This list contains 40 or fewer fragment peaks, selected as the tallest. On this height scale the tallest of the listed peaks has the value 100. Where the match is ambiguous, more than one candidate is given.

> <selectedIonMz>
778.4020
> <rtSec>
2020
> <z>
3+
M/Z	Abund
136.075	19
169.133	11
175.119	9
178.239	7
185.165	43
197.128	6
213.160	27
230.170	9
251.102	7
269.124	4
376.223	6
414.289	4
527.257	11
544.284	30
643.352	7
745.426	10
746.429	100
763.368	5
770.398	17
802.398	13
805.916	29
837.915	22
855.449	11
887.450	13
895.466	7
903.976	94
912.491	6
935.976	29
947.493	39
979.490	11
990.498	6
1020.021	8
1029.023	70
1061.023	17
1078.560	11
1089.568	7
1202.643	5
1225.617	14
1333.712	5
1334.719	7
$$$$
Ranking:
#1 IVYSPVAGTRPSESM[+15.9949]VVPGNTR (0.90)
Calculated mass: 2332.1845 Da | Cleavages seen: 9 of 21 | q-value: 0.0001 | From protein: Collagen type XII alpha 1 chain (COL12A1, A0ABI7XGY5) | Residues: 1965-1986 | Observed mass: 2332.184 Da
Fragment ions: 903.976 is y18-CH4SO^2, 1029.023 is y20-CH4SO^2, 185.165 is a2, 947.493 is y19-CH4SO^2, 544.284 is y5, 935.976 is y18^2, 805.916 is y16-CH4SO^2, 213.160 is b2, 837.915 is y16^2, 136.075 is imm(Y), 770.398 is y15-CH4SO^2, 1061.023 is y20^2, 1225.617 is y12-CH4SO, 887.450 is y17^2, 802.398 is y15^2, 855.449 is y17-CH4SO^2, 979.490 is y19^2, 527.257 is y5-NH3, 175.119 is y1, 643.352 is y6, 895.466 is b17^2, 376.223 is b3, 912.491 is y9-CH4SO, 269.124 is internal-PGN

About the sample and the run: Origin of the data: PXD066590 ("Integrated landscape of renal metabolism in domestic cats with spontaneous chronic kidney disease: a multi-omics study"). The sample was sourced from Felis catus. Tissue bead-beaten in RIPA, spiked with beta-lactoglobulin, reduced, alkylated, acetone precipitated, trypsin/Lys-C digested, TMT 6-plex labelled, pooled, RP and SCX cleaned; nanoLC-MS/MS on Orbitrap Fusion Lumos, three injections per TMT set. Conditions of this sample: material: kidney medulla. Cleavage enzyme: trypsin. Spectra from Orbitrap Fusion Lumos.